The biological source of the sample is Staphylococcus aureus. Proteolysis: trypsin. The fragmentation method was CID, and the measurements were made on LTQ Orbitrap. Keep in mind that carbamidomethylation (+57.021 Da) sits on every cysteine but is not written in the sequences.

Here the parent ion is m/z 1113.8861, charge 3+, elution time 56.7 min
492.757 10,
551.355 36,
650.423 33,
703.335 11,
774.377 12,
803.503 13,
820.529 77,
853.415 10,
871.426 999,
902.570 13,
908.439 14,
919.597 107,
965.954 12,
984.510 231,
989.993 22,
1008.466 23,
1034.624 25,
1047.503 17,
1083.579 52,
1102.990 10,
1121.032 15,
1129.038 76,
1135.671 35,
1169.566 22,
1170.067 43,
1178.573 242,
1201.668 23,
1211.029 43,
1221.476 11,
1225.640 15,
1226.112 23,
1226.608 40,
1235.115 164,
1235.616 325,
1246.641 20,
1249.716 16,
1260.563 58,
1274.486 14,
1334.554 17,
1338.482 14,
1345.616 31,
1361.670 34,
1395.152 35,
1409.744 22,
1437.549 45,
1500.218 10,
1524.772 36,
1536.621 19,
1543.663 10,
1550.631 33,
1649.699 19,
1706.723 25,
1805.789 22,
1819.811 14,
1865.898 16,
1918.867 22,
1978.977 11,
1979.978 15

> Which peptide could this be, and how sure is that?
LNIPIVGIVDTNCDPDEIDYVIPANDDAIR
Estimated confidence: secure

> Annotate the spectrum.
y(9)^2	492.757
b(5)	551.355
b(6)	650.423
y(6)	703.335
y(7)	774.377
b(8)-17	803.503
b(8)	820.529
y(8)-18	853.415
y(8)	871.426
b(9)-17	902.570
y(16)^2	908.439
b(9)	919.597
y(17)^2	965.954
y(9)	984.510
b(10)	1034.624
y(10)	1083.579
y(19)^2	1102.990
b(11)	1135.671
y(21)^2	1211.029
y(11)	1246.641
b(12)	1249.716
y(22)^2	1260.563
y(24)^2	1345.616
y(12)	1361.670
y(25)^2	1395.152
b(13)	1409.744
y(27)^2	1500.218
b(14)	1524.772
b(17)	1865.898
b(18)	1978.977
b(18) M+1	1979.978

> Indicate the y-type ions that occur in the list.
y6, y7, y8, y9, y10, y11, y12, y16, y17, y19, y21, y22, y24, y25 and y27.

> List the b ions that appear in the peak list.
b5, b6, b8, b9, b10, b11, b12, b13, b14, b17 and b18.